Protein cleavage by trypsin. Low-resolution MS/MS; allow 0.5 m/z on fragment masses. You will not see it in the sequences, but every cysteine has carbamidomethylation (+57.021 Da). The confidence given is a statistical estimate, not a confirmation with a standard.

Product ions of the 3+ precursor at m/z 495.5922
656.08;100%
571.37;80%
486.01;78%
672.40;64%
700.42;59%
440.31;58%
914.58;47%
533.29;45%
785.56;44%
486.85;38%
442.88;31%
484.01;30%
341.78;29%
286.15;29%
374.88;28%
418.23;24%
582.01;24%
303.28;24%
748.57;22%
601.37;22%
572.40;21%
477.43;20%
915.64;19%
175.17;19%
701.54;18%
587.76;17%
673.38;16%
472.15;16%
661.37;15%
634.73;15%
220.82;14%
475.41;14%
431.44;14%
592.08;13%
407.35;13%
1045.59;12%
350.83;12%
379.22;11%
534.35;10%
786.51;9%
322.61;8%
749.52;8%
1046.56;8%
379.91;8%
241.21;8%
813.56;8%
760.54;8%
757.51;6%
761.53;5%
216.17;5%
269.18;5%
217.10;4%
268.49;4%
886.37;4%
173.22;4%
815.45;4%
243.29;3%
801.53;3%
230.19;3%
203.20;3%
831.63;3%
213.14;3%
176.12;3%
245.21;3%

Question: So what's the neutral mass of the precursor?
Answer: The m/z less the proton mass (1.00728), all multiplied by 3, is 1483.755 Da.

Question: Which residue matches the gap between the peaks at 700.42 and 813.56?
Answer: Delta = 113.14; match: leucine or isoleucine (L/I) (residue mass 113.08).

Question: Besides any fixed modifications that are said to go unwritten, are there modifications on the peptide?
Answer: None to report.

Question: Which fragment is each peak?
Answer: 175.17 -> y1+ +R | 303.28 -> y2+ +K | 440.31 -> y3+ +H | 220.82 -> y3++ | 571.37 -> y4+ +M | 700.42 -> y5+ +E | 350.83 -> y5++ | 813.56 -> y6+ +L | 407.35 -> y6++ | 442.88 -> y7++ +A | 601.37 -> b5+ | 672.40 -> b6+ +A | 785.56 -> b7+ +L | 914.58 -> b8+ +E | 1045.59 -> b9+ +M | 592.08 -> b10++ +H | 656.08 -> b11++ +K | 173.22 -> a2+ | 286.15 -> y2-NH3+ or y4++ | 572.40 -> y4+ M+1 | 673.38 -> b6+ M+1 | 701.54 -> y5+ M+1 | 786.51 -> b7+ M+1 | 915.64 -> b8+ M+1 | 1046.56 -> b9+ M+1

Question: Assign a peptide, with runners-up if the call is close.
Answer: SLRDEALEMHKR 99%

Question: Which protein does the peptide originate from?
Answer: NADP-dependent malic enzyme, malate dehydrogenase (maeB, A0A0H3K8Z1), residues 2 to 13.

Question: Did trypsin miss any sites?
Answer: Missed cleavage count: 2; located after R3 and K11.

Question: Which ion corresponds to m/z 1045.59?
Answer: m/z 1045.59 is due to b9+, that is, the first 9 residues (SLRDEALEM), charge 1+.